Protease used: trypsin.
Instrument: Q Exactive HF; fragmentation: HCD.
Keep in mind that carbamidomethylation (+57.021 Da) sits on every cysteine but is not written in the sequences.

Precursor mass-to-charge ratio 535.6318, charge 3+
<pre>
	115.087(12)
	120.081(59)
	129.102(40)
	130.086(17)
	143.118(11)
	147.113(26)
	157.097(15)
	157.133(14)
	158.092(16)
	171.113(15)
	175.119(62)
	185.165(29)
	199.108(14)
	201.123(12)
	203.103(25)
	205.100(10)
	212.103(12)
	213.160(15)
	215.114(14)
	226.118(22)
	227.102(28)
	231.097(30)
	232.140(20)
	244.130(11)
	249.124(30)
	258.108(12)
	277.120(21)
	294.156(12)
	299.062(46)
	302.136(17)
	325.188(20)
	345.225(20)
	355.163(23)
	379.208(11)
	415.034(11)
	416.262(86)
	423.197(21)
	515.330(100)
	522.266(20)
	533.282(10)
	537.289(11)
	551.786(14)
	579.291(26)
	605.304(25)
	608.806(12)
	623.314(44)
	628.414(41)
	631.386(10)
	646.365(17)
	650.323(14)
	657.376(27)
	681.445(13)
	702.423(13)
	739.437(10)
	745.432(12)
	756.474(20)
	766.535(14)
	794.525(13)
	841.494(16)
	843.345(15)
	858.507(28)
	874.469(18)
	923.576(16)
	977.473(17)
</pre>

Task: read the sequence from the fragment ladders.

From precursor m/z 535.6318 and charge 3+, the neutral mass comes to 1603.874 Da.

Start at 19.018 (water plus a proton) and follow the y series from the C-terminus:
y1 175.119: +156.101 = R
y2 232.140: +57.021 = G
y3 345.225: +113.085 = L/I
y4 416.262: +71.037 = A
y5 515.330: +99.068 = V
y6 628.414: +113.084 = L/I
y7 756.474: +128.060 = Q
Beyond the last y ion, up to the whole peptide (MH+): 848.41 = an open gap

The b ions, taken from the N-terminus, build up from a proton (1.007):
b ion 157.097: +156.090 = possibly R, or G + V
b ion 294.156: +137.059 = H
b ion 423.197: +129.041 = E
b ion 522.266: +99.069 = V
b ion 623.314: +101.048 = T
b ion 977.473: +354.159 = an open gap

The complement of y 756.474 lies 226.10 from b 623.314: possibly E + P

Reading, N- to C-terminus: {156.090}HEVT{226.10}QLVALGR (unresolved stretches are given as masses). Leu and Ile weigh the same, so both are written L.

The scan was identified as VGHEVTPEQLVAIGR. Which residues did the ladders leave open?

The gap of 156.090 is VG, calculated 156.090.
The gap of 226.10 is PE, calculated 226.095.
Its calculated mass is 1603.868 Da, and the precursor gives 1603.874.

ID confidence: 0.99
Peak labels: 175.119 is y1 | 232.140 is y2 | 345.225 is y3 | 416.262 is y4 | 515.330 is y5 | 628.414 is y6 | 756.474 is y7 | 157.097 is b2 | 294.156 is b3 | 423.197 is b4 | 212.103 is b4++ | 522.266 is b5 | 623.314 is b6 | 977.473 is b9 | 158.092 is y1-NH3 | 215.114 is y2-NH3 | 605.304 is b6-H2O | 129.102 is a2 | 143.118 is VA-CO internal | 171.113 is VA internal | 185.165 is LV-CO internal | 199.108 is TP internal | 201.123 is VT internal | 213.160 is LV internal | 227.102 is PE internal | 258.108 is EQ internal | 355.163 is PEQ internal